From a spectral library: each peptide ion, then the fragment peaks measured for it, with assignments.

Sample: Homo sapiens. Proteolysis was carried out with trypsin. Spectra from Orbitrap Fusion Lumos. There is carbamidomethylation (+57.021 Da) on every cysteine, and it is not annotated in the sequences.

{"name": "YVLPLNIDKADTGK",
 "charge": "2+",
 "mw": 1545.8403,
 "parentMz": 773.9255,
 "peakList": [[130.086,33,"y1-NH3"],[136.075,251,"imm(Y)"],[147.112,59,"y1"],[169.133,33],[175.119,60],[183.149,202,"int(LP-CO)"],[200.139,29,"int(KA)"],[204.134,70,"y2"],[211.144,128,"int(LP)"],[228.134,52,"int(LN)"],[235.144,931,"a2"],[263.139,861,"b2"],[305.182,188,"y3"],[325.187,187,"int(PLN)"],[331.201,38],[376.224,55,"b3"],[379.207,54],[410.275,31],[419.244,72],[420.211,53,"y4"],[438.271,83,"int(LPLN)"],[474.281,32],[481.252,78,"y9 2+"],[491.248,77,"y5"],[537.794,54,"y10 2+"],[553.298,87,"int(PLNID)"],[577.312,41,"y11-H2O 2+"],[577.807,65,"y11-NH3 2+"],[586.320,746,"y11 2+"],[619.342,157,"y6"],[642.861,297,"y12 2+"],[653.293,114],[657.317,30],[681.393,49,"int(PLNIDK)"],[708.316,36],[734.372,218,"y7"],[748.395,34],[752.430,57],[770.403,33],[847.453,149,"y8"],[867.455,128],[877.445,60],[944.484,57],[950.500,37],[961.494,369,"y9"],[967.508,37],[968.510,179],[980.544,46],[1008.486,128],[1025.529,42],[1026.509,35],[1040.551,47],[1043.535,55],[1074.578,176,"y10"],[1129.505,31],[1153.625,96,"y11-H2O"],[1154.612,101,"y11-NH3"],[1155.600,30],[1168.517,173],[1171.631,1000,"y11"],[1190.632,51],[1242.664,32,"b11"],[1284.713,146,"y12"],[1305.572,97]]}
ID confidence: secure, 99%

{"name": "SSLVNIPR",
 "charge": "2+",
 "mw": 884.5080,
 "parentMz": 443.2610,
 "peakList": [[102.055,46],[104.052,26],[110.071,48],[120.080,56],[129.065,71],[129.102,40],[136.075,73],[141.102,24],[147.076,168,"a2"],[147.113,24],[155.118,23],[157.061,35,"b2-H2O"],[169.097,19],[173.128,84,"int(SL-CO)"],[175.071,152,"b2"],[175.119,115,"y1"],[183.113,43,"int(SL-H2O)"],[185.164,178,"int(LV-CO)"],[186.123,93,"int(VN-CO)"],[193.097,22],[197.128,33],[200.139,159,"int(NI-CO)"],[201.123,55,"int(SL)"],[204.134,23],[212.137,17],[213.159,62,"int(LV)"],[214.118,41,"int(VN)"],[215.139,33],[223.107,21],[228.134,45,"int(NI)"],[239.095,29],[242.149,34],[243.134,24],[255.145,161,"y2-NH3"],[270.145,415,"b3-H2O"],[272.171,234,"y2"],[288.155,95,"b3"],[303.202,32],[327.202,42,"int(LVN)"],[345.224,22],[352.198,17],[357.176,22],[359.229,18,"a4"],[371.232,19],[385.256,124,"y3"],[387.223,21,"b4"],[416.262,49],[432.243,28],[473.307,26],[482.271,49,"y4-NH3"],[499.298,1000,"y4"],[510.268,29],[529.345,93],[531.313,28],[598.367,918,"y5"],[609.335,27],[640.375,30],[644.399,27],[658.387,167],[673.423,67],[711.450,368,"y6"],[753.369,52],[781.457,51,"y7-NH3"],[798.483,39,"y7"]]}
ID confidence: secure, 99%